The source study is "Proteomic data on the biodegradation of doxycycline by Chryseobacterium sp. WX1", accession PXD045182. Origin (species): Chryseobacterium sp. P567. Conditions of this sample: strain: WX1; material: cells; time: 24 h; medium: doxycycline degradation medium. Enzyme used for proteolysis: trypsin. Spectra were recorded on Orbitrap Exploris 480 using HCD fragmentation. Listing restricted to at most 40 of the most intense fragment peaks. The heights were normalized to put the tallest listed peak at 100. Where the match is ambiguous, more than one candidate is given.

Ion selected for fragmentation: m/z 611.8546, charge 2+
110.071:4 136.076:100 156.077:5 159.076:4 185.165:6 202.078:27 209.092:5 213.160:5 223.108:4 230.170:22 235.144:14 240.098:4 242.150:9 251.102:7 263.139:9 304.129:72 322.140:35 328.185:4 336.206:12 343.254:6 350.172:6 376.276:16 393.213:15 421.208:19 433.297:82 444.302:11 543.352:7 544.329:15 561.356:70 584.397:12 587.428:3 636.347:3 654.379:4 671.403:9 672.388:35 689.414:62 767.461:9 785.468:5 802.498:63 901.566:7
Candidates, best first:
1. ASYVLQQGK[TMT6plex] (very high)
Formula: C52[13C]4H92N13[15N]O16 | Calculated monoisotopic mass: 1221.6920 Da | Cleavages seen: 7 of 8 | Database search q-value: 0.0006 | Neutral mass: 1221.695 Da
Assigned peaks:
136.076  immonium Y
433.297  y2
304.129  b3-H2O
561.356  y3
802.498  y5
689.414  y4
322.140  b3
672.388  y4-NH3
230.170  whole tag
421.208  b4
376.276  y1
544.329  y3-NH3
393.213  a4
235.144  int YV-CO
671.403  y4-H2O
263.139  int YV
242.150  int LQ
901.566  y6
251.102  int SY
350.172  int SYV
185.165  int VL-CO
213.160  int VL
785.468  y5-NH3
159.076  b2
223.108  int SY-CO